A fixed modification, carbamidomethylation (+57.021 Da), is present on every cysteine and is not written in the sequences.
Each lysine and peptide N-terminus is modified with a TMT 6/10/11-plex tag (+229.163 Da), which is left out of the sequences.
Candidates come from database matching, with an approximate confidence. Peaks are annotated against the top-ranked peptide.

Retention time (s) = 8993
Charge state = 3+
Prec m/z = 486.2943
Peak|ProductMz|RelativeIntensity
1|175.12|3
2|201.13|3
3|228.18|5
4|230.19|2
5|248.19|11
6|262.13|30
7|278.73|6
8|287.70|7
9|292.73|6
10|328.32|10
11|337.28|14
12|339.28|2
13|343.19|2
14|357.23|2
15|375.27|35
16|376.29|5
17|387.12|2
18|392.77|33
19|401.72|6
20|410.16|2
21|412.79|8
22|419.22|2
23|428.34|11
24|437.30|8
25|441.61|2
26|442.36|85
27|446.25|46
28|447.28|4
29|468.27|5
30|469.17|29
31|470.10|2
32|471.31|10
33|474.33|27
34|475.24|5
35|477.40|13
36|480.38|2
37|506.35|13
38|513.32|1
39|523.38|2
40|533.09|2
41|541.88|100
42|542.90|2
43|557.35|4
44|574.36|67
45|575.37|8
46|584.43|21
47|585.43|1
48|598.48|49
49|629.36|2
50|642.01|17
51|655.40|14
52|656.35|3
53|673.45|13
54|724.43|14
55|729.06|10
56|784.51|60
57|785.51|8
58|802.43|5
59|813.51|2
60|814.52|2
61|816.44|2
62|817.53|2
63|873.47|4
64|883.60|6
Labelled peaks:
- 175.12: y1
- 262.13: y2
- 278.73: y5-H2O²⁺
- 287.70: y5²⁺
- 328.32: y6-H2O²⁺ or b4²⁺
- 337.28: y6²⁺
- 357.23: y3-H2O
- 375.27: y3
- 376.29: y3 iso1
- 392.77: b5²⁺
- 401.72: y7²⁺
- 428.34: y8-H2O²⁺ or y4-H2O
- 437.30: y8²⁺
- 442.36: b6²⁺
- 446.25: y4
- 447.28: y4 iso1
- 471.31: b2
- 506.35: b7²⁺
- 541.88: b8²⁺
- 557.35: y5-NH3
- 574.36: y5
- 575.37: y5 iso1
- 584.43: b3
- 585.43: b3 iso1
- 598.48: b9²⁺
- 642.01: b10²⁺
- 655.40: b4 or y6-H2O
- 673.45: y6
- 784.51: b5
- 785.51: b5 iso1
- 802.43: y7
- 873.47: y8
- 883.60: b6
Ranking: {"QLLAEVQALSR": 0.99}
Modifications: only the fixed ones
Formula: C61[13C]4H114N17[15N]O19
Monoisotopic mass: 1455.8612 Da
Organism: Homo sapiens
Observed mass: 1455.861 Da
Residues the ladder does not order: Q1-L2

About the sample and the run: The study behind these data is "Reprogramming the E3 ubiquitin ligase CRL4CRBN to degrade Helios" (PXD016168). Taxon: Homo sapiens. The sample: run type: fraction series; strain: Jurkat; material: cells; health: T-cell acute lymphoblastic leukemia cell line; time: 4 hours; tmt channels: vehicle (DMSO) x3, ALV1 1 µM, ALV2 1 µM; fraction: 8. Proteolytic enzyme: trypsin. Spectra were acquired by CID fragmentation; the instrument was Orbitrap Fusion Lumos. MS2 resolution: low (0.5 m/z tolerance).